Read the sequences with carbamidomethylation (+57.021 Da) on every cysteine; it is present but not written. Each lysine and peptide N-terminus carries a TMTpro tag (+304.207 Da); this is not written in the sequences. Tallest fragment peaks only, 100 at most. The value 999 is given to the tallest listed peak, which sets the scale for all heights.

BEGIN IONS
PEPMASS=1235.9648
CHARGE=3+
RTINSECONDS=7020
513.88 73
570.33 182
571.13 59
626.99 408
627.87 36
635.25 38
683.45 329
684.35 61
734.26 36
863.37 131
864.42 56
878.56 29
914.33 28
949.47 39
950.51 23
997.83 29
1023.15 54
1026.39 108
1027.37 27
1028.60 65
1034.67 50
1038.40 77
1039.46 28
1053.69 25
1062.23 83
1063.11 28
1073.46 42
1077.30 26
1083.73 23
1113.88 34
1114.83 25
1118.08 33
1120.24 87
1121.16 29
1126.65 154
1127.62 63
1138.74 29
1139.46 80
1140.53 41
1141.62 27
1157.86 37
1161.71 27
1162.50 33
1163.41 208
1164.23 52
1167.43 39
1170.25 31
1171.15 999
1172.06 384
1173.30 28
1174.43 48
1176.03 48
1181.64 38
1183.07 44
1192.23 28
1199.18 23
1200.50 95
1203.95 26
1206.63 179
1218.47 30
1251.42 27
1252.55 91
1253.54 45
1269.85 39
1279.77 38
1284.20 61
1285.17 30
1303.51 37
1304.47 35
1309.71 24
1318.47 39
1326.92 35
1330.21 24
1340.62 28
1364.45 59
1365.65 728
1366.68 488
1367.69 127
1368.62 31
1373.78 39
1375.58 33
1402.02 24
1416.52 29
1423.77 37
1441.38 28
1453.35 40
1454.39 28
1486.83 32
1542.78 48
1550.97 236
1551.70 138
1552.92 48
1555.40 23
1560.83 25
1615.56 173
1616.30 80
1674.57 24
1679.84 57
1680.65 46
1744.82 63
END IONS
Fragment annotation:
b8²⁺ 570.33
b9²⁺ 626.99
b4 635.25
b10²⁺ 683.45
b5 734.26
b6 863.37
b6 M+1 864.42
b7 1026.39
b7 M+1 1027.37
y6 1038.40
y6 M+1 1039.46
b8 1139.46
b8 M+1 1140.53
y7 1167.43
y18²⁺ 1171.15
b9 1252.55
b9 M+1 1253.54
y20²⁺ 1284.20
y21²⁺ 1340.62
b10 1365.65
b10 M+1 1366.68
y23²⁺ 1486.83
b23²⁺ 1550.97
b24²⁺ 1615.56
b25²⁺ 1679.84
Likeliest peptide: GTDGVEYLLIPVDN(+0.98)GTLTDFLEKEEEEA, 0.85
Modifications: deamidation on N14; Chemical formula: C152[13C]14H259N31[15N]4O59; Bond coverage: 12 of 27; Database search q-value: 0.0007; Taxon: Homo sapiens; Precursor neutral mass: 3704.873 Da; Order not shown by the fragments: G1-G4, P11-L21, E26-A28

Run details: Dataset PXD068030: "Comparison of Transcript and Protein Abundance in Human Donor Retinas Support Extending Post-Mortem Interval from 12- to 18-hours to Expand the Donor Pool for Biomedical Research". Sample organism: Homo sapiens. Sample details: material: retina (macular punch inferior to fovea); mixed in multiplex: post-mortem interval 12 h and 18 h, 7 donors; fraction: high pH fraction 24% acetonitrile. Digestion protease: trypsin. Instrument = Orbitrap Eclipse; fragmentation = CID. MS2 resolution: low (0.5 m/z tolerance).